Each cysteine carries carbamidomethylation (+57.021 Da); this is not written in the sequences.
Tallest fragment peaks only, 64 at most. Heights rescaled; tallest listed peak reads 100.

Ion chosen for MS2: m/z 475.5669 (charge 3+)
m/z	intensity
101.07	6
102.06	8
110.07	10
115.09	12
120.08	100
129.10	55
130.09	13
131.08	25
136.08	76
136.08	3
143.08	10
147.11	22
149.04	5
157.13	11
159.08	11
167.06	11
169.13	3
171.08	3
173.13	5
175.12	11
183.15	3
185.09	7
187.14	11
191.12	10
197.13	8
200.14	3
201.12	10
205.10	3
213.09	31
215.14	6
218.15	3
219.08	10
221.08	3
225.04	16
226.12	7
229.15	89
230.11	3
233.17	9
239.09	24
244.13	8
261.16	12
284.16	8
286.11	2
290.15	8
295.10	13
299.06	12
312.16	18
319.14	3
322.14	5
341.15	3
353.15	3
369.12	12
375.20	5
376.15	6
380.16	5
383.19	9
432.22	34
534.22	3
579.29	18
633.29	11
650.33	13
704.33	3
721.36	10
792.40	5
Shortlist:
  SAYPDVAAAFGNNK (0.99)
Modified residues: none; Calculated mass: 1423.6732 Da; Protein match: VanW-like protein (vanW_2, C7G5X1); Location: 50-63; Organism: Roseburia intestinalis
Peak annotations: 120.08: imm(F) | 136.08: imm(Y) | 129.10: y1-H2O | 432.22: y4 | 213.09: int(PD) | 131.08: y2²⁺ | 147.11: y1 | 312.16: int(PDV) | 579.29: y5 | 650.33: y6 | 130.09: y1-NH3 | 261.16: y2 | 115.09: int(AA-CO) | 159.08: b2 | 633.29: b6 | 721.36: y7 | 143.08: int(AA) | 383.19: int(PDVA) | 290.15: y5²⁺ | 244.13: y2-NH3 | 185.09: int(PD-CO) | 376.15: int(YPD) | 322.14: b3 | 792.40: y8 | 375.20: y3 | 205.10: int(FG) | 534.22: b5 | 319.14: int(FGN) | 704.33: b7 | 286.11: int(GNN)

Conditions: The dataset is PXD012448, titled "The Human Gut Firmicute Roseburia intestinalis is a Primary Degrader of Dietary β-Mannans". Species of origin: Roseburia intestinalis L1-82. Experimental condition: strain: L1-82; genome: PRJNA30005; medium: YCFA with 0.5% acetylated galactoglucomannan; time: mid-exponential phase. The protease here was trypsin. The mass spectrometer used was Q Exactive, with HCD as the fragmentation method.